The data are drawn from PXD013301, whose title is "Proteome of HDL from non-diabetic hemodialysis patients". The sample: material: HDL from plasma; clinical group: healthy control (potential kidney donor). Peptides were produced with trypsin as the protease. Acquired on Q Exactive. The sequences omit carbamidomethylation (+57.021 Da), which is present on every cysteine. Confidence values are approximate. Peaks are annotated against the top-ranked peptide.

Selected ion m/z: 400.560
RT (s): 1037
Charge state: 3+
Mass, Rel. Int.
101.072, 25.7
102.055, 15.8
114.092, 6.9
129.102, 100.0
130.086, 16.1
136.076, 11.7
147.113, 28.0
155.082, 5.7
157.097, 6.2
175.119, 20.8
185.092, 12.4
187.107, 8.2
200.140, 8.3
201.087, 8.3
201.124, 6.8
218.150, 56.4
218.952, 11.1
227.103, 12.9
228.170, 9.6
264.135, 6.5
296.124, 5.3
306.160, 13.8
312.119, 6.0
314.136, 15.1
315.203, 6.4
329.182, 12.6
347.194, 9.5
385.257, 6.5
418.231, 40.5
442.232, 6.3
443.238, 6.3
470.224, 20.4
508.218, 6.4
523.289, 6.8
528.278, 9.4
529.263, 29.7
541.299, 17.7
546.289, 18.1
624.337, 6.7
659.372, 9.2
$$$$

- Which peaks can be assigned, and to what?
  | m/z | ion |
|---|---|
| 147.113 | y1 |
| 218.150 | y2 |
| 347.194 | y3 |
| 418.231 | y4 |
| 546.289 | y5 |
| 659.372 | y6 |
| 443.238 | y8 2+ |
| 228.170 | b2 |
| 315.203 | b3 |
| 541.299 | b5 |
| 129.102 | y1-H2O |
| 130.086 | y1-NH3 |
| 200.140 | y2-H2O |
| 201.124 | y2-NH3 |
| 329.182 | y3-H2O |
| 528.278 | y5-H2O |
| 529.263 | y5-NH3 |
| 523.289 | b5-H2O |
| 157.097 | int(SP-CO) |
| 185.092 | int(SP) |
| 201.087 | int(AE) |
| 227.103 | int(PE) |
| 296.124 | int(SPE-H2O) |
| 314.136 | int(SPE) |
| 442.232 | int(KSPE) |
| 101.072 | imm(Q) |
| 102.055 | imm(E) |

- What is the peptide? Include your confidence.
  {"VKSPELQAEAK": "99%"}

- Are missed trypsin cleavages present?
  1 in total, after K2.

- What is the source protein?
  Apolipoprotein A-II (APOA2, P02652), residues 52 to 62.